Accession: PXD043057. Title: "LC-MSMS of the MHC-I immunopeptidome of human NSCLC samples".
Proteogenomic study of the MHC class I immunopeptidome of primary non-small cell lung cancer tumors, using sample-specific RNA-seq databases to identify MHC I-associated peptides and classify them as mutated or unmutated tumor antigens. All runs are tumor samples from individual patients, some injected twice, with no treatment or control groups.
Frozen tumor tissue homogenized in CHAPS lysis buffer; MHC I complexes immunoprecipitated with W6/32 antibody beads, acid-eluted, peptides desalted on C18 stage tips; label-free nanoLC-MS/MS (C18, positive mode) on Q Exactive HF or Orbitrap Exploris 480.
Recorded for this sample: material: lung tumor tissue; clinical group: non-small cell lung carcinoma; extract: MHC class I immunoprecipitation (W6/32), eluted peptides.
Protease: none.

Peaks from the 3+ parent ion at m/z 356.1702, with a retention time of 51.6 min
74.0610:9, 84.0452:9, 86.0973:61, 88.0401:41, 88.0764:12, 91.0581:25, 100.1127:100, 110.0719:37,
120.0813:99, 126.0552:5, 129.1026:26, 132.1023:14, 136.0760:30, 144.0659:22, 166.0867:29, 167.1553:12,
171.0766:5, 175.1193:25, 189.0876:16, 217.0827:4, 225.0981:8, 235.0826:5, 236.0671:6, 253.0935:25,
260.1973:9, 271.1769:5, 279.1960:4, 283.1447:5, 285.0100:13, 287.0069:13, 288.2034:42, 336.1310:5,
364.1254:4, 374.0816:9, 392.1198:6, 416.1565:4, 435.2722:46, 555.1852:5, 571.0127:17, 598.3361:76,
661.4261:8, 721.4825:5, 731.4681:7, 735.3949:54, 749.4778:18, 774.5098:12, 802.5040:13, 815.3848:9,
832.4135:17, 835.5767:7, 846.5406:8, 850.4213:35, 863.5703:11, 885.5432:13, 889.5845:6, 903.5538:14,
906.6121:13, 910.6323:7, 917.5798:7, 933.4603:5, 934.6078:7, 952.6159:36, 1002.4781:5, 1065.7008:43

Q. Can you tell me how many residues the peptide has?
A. Number of residues: 8.

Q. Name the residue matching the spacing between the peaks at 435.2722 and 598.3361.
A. For a gap of 163.0639, the match is tyrosine (Y), with residue mass 163.0633.

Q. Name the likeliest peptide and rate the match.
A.
- DTDHYFLR | 99%

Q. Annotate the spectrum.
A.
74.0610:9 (immonium T), 84.0452:9 (unknown), 86.0973:61 (immonium L/I), 88.0401:41 (a1), 88.0764:12 (unknown), 91.0581:25 (unknown), 100.1127:100 (unknown), 110.0719:37 (immonium H),
120.0813:99 (immonium F), 126.0552:5 (unknown), 129.1026:26 (unknown), 132.1023:14 (unknown), 136.0760:30 (immonium Y), 144.0659:22 (unknown), 166.0867:29 (unknown), 167.1553:12 (unknown),
171.0766:5 (unknown), 175.1193:25 (y1), 189.0876:16 (a2), 217.0827:4 (b2), 225.0981:8 (DH-CO internal), 235.0826:5 (unknown), 236.0671:6 (unknown), 253.0935:25 (DH internal),
260.1973:9 (unknown), 271.1769:5 (y2-NH3), 279.1960:4 (unknown), 283.1447:5 (unknown), 285.0100:13 (unknown), 287.0069:13 (unknown), 288.2034:42 (y2), 336.1310:5 (unknown),
364.1254:4 (unknown), 374.0816:9 (unknown), 392.1198:6 (unknown), 416.1565:4 (DHY internal), 435.2722:46 (y3), 555.1852:5 (unknown), 571.0127:17 (unknown), 598.3361:76 (y4),
661.4261:8 (unknown), 721.4825:5 (unknown), 731.4681:7 (unknown), 735.3949:54 (y5), 749.4778:18 (unknown), 774.5098:12 (unknown), 802.5040:13 (unknown), 815.3848:9 (unknown),
832.4135:17 (y6-H2O), 835.5767:7 (unknown), 846.5406:8 (unknown), 850.4213:35 (y6), 863.5703:11 (unknown), 885.5432:13 (unknown), 889.5845:6 (unknown), 903.5538:14 (unknown),
906.6121:13 (unknown), 910.6323:7 (unknown), 917.5798:7 (unknown), 933.4603:5 (y7-H2O), 934.6078:7 (unknown), 952.6159:36 (unknown), 1002.4781:5 (unknown), 1065.7008:43 (unknown)